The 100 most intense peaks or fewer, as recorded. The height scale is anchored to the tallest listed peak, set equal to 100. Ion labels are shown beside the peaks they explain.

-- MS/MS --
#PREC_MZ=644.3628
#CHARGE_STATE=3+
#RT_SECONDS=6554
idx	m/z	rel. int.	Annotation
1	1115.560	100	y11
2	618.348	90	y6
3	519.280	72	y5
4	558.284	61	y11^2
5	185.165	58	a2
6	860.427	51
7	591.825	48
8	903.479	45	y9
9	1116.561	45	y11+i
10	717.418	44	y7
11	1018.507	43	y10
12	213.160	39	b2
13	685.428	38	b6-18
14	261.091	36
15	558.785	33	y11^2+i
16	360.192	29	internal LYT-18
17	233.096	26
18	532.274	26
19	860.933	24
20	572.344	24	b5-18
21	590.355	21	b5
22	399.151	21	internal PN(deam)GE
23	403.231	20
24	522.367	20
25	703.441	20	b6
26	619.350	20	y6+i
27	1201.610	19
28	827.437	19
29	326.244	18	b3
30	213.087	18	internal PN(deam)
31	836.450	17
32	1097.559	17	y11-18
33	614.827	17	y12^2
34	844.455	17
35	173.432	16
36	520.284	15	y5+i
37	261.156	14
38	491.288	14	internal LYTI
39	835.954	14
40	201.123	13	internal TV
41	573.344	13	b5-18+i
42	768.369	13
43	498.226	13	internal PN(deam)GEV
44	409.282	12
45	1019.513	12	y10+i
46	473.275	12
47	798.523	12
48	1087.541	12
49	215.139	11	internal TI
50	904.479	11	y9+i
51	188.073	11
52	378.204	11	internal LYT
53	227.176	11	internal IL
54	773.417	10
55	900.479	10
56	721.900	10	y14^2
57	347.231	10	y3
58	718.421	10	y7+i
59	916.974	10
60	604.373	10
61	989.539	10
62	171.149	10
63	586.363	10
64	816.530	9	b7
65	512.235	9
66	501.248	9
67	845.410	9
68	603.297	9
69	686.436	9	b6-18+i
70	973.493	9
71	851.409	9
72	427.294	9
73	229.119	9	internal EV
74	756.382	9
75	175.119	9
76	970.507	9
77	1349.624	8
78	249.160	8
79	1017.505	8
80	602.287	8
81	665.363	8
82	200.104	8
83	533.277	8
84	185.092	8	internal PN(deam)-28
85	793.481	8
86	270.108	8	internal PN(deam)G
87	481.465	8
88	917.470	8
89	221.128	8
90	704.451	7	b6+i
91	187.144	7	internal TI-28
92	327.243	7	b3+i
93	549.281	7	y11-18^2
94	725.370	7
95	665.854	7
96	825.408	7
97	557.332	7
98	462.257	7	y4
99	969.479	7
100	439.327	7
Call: LVLYTILPN(deam)GEVVGDTVK
Estimated probability: 99%
Mods: deamidation on N9; Theoretical neutral mass: 1930.0663 Da; Mass error: +0.1 ppm; Intensity explained: 60%; Observed mass: 1930.067 Da

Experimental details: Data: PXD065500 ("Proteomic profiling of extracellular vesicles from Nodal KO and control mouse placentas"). Species sampled: Mus musculus. Proteolysis was carried out with trypsin. Instrument = Orbitrap Fusion.